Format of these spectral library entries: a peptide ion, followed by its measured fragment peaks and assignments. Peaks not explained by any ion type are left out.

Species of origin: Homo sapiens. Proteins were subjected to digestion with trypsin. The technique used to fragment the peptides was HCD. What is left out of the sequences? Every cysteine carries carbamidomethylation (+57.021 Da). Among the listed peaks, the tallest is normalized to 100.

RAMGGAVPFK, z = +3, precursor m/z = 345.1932
104.053(8%) immonium M
112.087(4%) immonium R-NH3
120.081(15%) immonium F
129.102(28%) y1-H2O
130.086(22%) y1-NH3
147.113(45%) y1
169.134(3%) VP-CO internal
186.087(6%) GGA internal
196.121(16%) y3++
197.128(8%) VP internal
200.151(6%) a2
211.119(4%) b2-NH3
217.134(53%) PF-CO internal
228.146(15%) b2
245.129(24%) PF internal
276.171(8%) y2-H2O
294.181(42%) y2
331.191(5%) a3
359.186(5%) b3
373.225(3%) y3-H2O
388.214(4%) a4
391.234(80%) y3
416.207(12%) b4
445.234(11%) a5
456.203(4%) b5-NH3
473.229(51%) b5
490.302(7%) y4
516.272(90%) a6
544.267(100%) b6
615.338(9%) a7
643.335(4%) b7
675.381(3%) y7
Match confidence: 0.99

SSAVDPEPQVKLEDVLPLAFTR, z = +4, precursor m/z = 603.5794
102.055(8%) immonium E
120.081(20%) immonium F
143.118(7%) AV-CO internal
147.076(5%) a2
157.061(10%) b2-H2O
171.113(5%) AV internal
175.071(8%) b2
175.119(6%) y1
183.149(22%) LP-CO internal
185.127(6%) LA internal
199.108(5%) PE-CO internal
211.144(12%) LP internal
215.103(4%) VD internal
226.118(6%) PQ internal
227.102(9%) PE internal
228.097(26%) b3-H2O
246.108(23%) b3
282.182(4%) PLA internal
286.140(8%) AVD internal
317.182(8%) a4
325.187(4%) PQV internal
342.129(5%) DPE internal
345.177(10%) b4
352.708(61%) y6++
409.252(4%) y7++
423.234(10%) y3
442.194(4%) b5-H2O
460.203(14%) b5
494.272(39%) y4
551.279(4%) PEPQV internal
607.355(21%) y5
686.297(4%) b7
704.408(100%) y6
748.366(9%) b14++
797.901(4%) b15++
863.498(6%) y15++
Match confidence: 0.99